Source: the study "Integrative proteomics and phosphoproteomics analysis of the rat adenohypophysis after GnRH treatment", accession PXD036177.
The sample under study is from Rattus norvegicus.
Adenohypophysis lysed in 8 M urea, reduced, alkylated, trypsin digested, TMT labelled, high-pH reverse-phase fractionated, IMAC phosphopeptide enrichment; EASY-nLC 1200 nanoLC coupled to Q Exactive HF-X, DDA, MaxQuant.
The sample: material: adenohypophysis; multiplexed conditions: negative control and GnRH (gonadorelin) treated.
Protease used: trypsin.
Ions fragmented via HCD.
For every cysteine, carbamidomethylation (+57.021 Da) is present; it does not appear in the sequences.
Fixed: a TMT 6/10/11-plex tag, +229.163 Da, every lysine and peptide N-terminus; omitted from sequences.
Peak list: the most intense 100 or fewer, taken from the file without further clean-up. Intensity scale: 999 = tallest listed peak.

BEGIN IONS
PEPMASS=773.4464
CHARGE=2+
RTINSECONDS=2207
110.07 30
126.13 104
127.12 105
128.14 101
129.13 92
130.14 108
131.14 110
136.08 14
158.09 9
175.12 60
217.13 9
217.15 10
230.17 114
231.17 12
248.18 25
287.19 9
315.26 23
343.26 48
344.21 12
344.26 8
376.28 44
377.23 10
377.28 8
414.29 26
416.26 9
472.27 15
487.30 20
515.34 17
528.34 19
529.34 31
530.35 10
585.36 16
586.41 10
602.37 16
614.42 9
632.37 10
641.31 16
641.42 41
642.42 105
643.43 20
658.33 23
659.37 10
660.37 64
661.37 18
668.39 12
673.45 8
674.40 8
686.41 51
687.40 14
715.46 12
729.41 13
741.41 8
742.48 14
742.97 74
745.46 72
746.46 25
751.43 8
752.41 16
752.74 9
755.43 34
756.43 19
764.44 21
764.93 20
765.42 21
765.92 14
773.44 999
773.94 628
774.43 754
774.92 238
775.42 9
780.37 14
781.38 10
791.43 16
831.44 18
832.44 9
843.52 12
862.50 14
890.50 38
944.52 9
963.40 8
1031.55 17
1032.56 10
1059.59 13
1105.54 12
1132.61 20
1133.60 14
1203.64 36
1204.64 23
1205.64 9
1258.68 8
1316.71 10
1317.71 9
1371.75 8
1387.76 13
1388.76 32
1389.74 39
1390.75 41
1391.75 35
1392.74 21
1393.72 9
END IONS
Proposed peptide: LATSLGASEQALR
P(correct): 99%
Mods: only the fixed ones
Elemental formula: C63[13C]4H117N18[15N]O22
Precursor mass error: +3.7 ppm
Bonds covered: 9 of 12
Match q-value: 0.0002
From protein: Lysophospholipid acyltransferase 5 (Lpcat3, Q5FVN0)
Order not shown by the fragments: G6-A7, S8-E9, Q10-A11
Peak identities: 126.13 is reporter, 127.12 is reporter, 128.14 is reporter, 129.13 is reporter, 130.14 is reporter, 131.14 is reporter, 158.09 is y1-NH3+, 175.12 is y1+, 230.17 is intact tag, 231.17 is intact tag 13C, 315.26 is a1+, 343.26 is b1+, 344.26 is b1+ 13C, 414.29 is b2+, 487.30 is y4+, 515.34 is b3+, 602.37 is b4+, 715.46 is b5+, 764.44 is parent-H2O++, 764.93 is parent-NH3++, 773.44 is parent++, 773.94 is parent++ 13C, 831.44 is y8+, 832.44 is y8+ 13C, 843.52 is b7+, 944.52 is y9+, 1031.55 is y10+, 1032.56 is y10+ 13C, 1059.59 is b9+, 1132.61 is y11+, 1133.60 is y11+ 13C, 1203.64 is y12+, 1204.64 is y12+ 13C, 1205.64 is y12+ 13C2, 1258.68 is b11+